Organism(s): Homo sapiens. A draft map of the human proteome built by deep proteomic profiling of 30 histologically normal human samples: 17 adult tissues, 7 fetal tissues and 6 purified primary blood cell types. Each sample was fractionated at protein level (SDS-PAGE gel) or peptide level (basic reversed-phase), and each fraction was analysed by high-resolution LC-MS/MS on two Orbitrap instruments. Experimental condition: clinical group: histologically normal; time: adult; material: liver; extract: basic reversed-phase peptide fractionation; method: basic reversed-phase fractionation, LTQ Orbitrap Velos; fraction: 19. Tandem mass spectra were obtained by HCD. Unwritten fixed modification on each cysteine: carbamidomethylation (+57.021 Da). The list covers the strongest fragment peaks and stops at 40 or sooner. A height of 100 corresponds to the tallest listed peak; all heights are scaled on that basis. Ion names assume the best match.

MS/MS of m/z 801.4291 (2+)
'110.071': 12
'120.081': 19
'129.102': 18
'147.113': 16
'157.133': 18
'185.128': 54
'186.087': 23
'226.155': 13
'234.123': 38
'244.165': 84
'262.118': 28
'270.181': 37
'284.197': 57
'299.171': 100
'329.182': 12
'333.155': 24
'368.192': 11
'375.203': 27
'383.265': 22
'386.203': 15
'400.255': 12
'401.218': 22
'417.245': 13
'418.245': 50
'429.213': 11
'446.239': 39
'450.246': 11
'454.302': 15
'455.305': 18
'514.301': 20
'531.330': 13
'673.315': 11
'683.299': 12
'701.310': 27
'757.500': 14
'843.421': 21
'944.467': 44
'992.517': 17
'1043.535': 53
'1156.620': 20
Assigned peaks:
y1 +K 147.113
y2 +P 244.165
y4 +GV 400.255
y8 843.421
y9 +T 944.467
y10 +V 1043.535
y11 +I 1156.620
b2 +LA 185.128
b3 +N 299.171
b4 +F 446.239
y1-18 129.102
y2-18 226.155
b4-17 429.213
a2 157.133
a4 418.245
internal AN 186.087
internal NF-28 234.123
internal NF 262.118
internal ANF 333.155
internal NFI 375.203
Imm-F 120.081
Proposed peptide: LANFIVTGEEQGVPK, 99%
Bond coverage: 9 of 14
Protein match: Methylmalonyl-CoA mutase, mitochondrial (MMUT, P22033)
Species: Homo sapiens
Stretches of unproven order: L1-A2, G8-Q11, G12-V13